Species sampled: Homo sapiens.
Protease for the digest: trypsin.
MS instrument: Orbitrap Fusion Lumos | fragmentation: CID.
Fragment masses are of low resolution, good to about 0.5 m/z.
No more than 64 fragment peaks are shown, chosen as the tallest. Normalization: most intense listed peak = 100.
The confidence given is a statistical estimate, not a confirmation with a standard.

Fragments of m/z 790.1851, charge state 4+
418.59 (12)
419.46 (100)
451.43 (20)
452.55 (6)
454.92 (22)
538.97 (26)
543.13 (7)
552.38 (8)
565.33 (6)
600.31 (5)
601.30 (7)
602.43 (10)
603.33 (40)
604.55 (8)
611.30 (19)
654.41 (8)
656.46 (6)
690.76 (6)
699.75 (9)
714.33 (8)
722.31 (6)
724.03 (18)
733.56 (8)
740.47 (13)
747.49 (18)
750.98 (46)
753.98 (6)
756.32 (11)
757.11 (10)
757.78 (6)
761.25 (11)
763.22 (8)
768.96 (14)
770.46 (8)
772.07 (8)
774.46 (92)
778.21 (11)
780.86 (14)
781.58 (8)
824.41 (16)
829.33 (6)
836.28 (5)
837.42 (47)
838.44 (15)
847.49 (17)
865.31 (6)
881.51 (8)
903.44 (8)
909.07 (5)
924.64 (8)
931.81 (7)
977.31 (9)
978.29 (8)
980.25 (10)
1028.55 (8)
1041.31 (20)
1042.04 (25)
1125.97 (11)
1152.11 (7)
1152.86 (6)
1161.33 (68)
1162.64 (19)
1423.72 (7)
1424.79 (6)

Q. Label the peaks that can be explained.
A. 451.43 (y1+ +K[TMTpro]); 611.30 (y2+ +C[Carbamidomethyl]); 740.47 (y3+ +E); 837.42 (y4+ +P); 419.46 (y4++); 454.92 (y5++ +A); 538.97 (y7++ +PA); 724.03 (y10++ +NQQ); 780.86 (y11++ +L); 824.41 (y12++ +S); 603.33 (b3+ +[TMTpro]-AQV); 1028.55 (b8+); 699.75 (b12++); 756.32 (b13++ +L); 1042.04 (b18++); 1125.97 (b20++ +PA); 1161.33 (b21++ +A); 722.31 (y3-H2O+); 747.49 (b13-H2O++); 847.49 (b15-H2O++); 1152.11 (b21-H2O++); 452.55 (y1+ isotope); 838.44 (y4+ isotope)

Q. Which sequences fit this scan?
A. [TMTpro]-AQVPGSSPGLLSLSLNQQPAAPEC[Carbamidomethyl]K[TMTpro] (confident)

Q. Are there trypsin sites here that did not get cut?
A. There are none.

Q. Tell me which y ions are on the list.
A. y1, y2, y3, y4, y5, y7, y10, y11 and y12.

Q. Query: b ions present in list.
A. b3, b8, b12, b13, b18, b20 and b21.

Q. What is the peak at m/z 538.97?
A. Peak m/z 538.97 -> y7++: the last 7 residues (PAAPECK), charge 2+.